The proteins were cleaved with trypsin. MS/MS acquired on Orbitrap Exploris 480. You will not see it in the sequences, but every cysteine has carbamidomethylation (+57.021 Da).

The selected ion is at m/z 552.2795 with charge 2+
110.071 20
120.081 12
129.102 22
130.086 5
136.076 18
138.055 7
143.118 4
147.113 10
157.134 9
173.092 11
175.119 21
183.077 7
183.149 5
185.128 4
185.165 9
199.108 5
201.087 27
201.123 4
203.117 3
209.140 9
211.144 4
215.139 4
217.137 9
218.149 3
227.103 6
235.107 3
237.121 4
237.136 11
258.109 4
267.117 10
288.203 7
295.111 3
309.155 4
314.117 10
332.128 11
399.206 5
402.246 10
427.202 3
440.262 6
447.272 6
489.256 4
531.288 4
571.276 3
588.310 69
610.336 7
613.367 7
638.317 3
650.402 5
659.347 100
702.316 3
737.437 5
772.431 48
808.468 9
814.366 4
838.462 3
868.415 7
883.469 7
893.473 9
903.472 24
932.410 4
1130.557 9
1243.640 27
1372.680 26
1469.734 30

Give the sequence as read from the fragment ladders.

The neutral mass is 1102.544 Da for the 2+ precursor at m/z 552.2795.

y-ion series, C-terminus onward, starting at 19.018 (water plus a proton):
y1 175.119: +156.101 = R
y3 402.246: +227.127 = a gap (could be A + R, or L/I + N, or Q + V, in either order)
y4 531.288: +129.042 = E
y5 588.310: +57.022 = G
y6 659.347: +71.037 = A
y7 772.431: +113.084 = L/I
y8 903.472: +131.041 = M
What is left from the last y ion to MH+: 200.08 = a gap (could be A + E, in either order)

b ions in order from the N-terminus, measured from a proton (1.007):
b2 201.087: +200.080 = a gap (could be A + E, in either order)
b3 332.128: +131.041 = M
b? 702.316: +370.188 = residues left unassigned
Subtracting water and the last b ion from MH+: 383.23 = residues left unassigned

The steps fix [gap 200.080]MLAGE[gap 227.127]R, where a mass stands for residues that they leave open. L is written for L/I.

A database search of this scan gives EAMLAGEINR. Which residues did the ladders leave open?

Gap 200.080 -> EA (200.080)
Gap 227.127 -> IN (227.127)
Whole peptide: calculated 1102.544 Da, measured 1102.544.

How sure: 98%
Peaks accounted for:
157.134	internal-LA-28
173.092	a2
175.119	y1
183.077	b2-18
185.128	internal-LA
201.087	b2
258.109	internal-AGE
314.117	b3-18
332.128	b3
402.246	y3
427.202	b4-18
531.288	y4
588.310	y5
659.347	y6
702.316	b7
772.431	y7
903.472	y8